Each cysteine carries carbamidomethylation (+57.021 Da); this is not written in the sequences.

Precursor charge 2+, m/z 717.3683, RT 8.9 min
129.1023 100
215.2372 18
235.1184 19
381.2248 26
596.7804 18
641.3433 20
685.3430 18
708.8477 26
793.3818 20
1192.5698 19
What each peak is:
- y1-18, 129.1023
- int. HP, 235.1184
- y3, 381.2248
- y10(2+), 596.7804
- y5, 641.3433
- parent-17(2+), 708.8477
- y10, 1192.5698
Rank 1: LKANNDHPYPHK
Assignment confidence: 90%
Modifications: none | Calculated monoisotopic mass: 1432.7211 Da | Mass error: +0.6 ppm | Share of listed intensity explained: 80% | Cleavages seen: 3 of 11 | From protein: Lysine--tRNA ligase (100114247, A0A7M7IQY8) | Position in protein: 102-113 | Organism: Nasonia vitripennis | Observed mass: 1432.722 Da | Residues whose order the peaks leave open: L1-K2, A3-H7, P8-Y9, P10-K12

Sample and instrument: The biological source of the sample is Nasonia vitripennis. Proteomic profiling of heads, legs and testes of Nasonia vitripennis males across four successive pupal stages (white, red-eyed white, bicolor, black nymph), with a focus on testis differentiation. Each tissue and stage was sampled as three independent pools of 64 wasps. Digestion was done with trypsin. Instrument | Q Exactive HF.